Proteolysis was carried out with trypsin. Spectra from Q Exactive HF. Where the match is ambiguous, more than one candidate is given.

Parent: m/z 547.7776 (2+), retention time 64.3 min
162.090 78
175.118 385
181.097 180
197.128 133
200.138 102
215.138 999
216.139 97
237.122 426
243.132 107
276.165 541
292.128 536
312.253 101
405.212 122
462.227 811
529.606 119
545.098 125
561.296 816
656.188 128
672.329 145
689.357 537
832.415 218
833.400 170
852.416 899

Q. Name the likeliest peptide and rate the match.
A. EIYQVGETR (secure)

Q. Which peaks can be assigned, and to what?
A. 175.118 y1; 215.138 a2; 216.139 a2 iso1; 243.132 b2; 276.165 y2; 292.128 YQ internal; 405.212 y3; 462.227 y4; 561.296 y5; 672.329 b6-H2O; 689.357 y6; 852.416 y7